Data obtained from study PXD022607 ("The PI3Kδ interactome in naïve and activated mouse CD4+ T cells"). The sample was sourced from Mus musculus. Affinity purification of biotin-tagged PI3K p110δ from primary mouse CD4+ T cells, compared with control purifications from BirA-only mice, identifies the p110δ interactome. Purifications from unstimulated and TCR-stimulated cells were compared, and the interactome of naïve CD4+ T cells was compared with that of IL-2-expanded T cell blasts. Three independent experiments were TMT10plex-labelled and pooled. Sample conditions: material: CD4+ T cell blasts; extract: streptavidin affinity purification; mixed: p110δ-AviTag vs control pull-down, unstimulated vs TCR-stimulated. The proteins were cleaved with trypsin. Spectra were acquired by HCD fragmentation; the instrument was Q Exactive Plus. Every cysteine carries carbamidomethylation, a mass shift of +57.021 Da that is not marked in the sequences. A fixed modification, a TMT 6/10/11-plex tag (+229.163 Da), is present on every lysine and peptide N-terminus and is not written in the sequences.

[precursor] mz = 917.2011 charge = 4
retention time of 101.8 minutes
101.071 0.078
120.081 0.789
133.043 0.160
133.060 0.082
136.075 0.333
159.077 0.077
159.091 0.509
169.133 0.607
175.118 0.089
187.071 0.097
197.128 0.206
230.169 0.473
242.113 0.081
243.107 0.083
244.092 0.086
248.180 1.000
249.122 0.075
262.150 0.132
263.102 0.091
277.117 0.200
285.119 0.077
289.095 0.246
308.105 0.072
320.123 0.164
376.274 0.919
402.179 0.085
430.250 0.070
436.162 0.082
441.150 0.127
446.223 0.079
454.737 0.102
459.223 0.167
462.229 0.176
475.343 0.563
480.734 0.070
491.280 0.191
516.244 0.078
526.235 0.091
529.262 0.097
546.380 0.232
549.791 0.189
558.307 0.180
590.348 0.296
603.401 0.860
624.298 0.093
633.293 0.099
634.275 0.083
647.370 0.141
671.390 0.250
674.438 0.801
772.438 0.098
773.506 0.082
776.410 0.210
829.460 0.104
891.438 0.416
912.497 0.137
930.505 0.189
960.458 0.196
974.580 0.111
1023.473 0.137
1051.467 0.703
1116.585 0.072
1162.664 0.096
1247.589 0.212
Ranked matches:
- FNVGEDCPVFDGLFEFCQLSTGGSVAGAVK, 99%
Formula: C158[13C]8H251N37[15N]2O50S2; Monoisotopic mass: 3664.7948 Da; Explained intensity: 66%; Protein: Histone deacetylase 2 (Hdac2, P70288); Residues: 95-124; Precursor neutral mass: 3664.775 Da
Matched peaks:
  101.071 Q immonium
  120.081 F immonium
  133.043 C(cam) immonium
  159.077 internal-TG
  169.133 internal-PV-28
  187.071 internal-GE
  197.128 internal-PV
  230.169 cleaved tag
  249.122 internal-FE-28
  263.102 internal-FD
  277.117 internal-FE
  289.095 internal-CQ
  308.105 internal-FC
  320.123 internal-FDG
  376.274 y(1)
  402.179 internal-CQL
  436.162 internal-FCQ
  459.223 internal-PVFD
  475.343 y(2)
  491.280 b(2)
  516.244 internal-PVFDG
  546.380 y(3)
  590.348 b(3)
  603.401 y(4)
  647.370 b(4)
  674.438 y(5)
  773.506 y(6)
  776.410 b(5)
  891.438 b(6)
  974.580 y(9)
  1023.473 a(7)
  1051.467 b(7)
  1162.664 y(11)
  1247.589 b(9)